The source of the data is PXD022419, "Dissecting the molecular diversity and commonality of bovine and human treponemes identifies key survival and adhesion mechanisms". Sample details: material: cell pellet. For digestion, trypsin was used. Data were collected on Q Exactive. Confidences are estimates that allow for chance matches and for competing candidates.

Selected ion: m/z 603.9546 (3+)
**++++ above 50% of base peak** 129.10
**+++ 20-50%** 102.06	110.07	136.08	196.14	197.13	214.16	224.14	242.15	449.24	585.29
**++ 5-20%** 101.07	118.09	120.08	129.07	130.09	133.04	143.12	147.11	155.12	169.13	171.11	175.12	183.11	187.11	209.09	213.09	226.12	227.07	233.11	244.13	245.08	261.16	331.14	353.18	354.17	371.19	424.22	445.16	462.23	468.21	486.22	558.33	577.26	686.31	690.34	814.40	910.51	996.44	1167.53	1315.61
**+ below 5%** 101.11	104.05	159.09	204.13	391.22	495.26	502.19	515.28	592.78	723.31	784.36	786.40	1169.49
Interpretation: KAAVC(+57.02)FHPDTGMAYNK
Assignment confidence: 90%
Modified residues: carbamidomethylation on C5 | Chemical formula: C79H120N22O23S2 | Theoretical neutral mass: 1808.8338 Da | Mass error: +4.5 ppm | Matched intensity: 44% | Backbone bonds with an ion: 7 of 15 | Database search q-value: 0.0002 | Observed mass: 1808.842 Da | Order not fixed by the main ion series: K1-H7, P8-D9, T10-G11
Peak labels:
ion	m/z
y1	147.11
y2	261.16
y3	424.22
y4	495.26
y7	784.36
y9	996.44
b7	814.40
b11^2	592.78
b12	1315.61
y1-H2O	129.10
y1-NH3	130.09
y2-NH3	244.13
b2-NH3	183.11
b11-NH3	1167.53
a1	101.11
internal-AAV	242.15
internal-AVC(+57.02)	331.14
internal-C(+57.02)FH	445.16
internal-PDTGM	502.19
imm. M	104.05
imm. H	110.07
imm. F	120.08
imm. C(cam)	133.04
imm. Y	136.08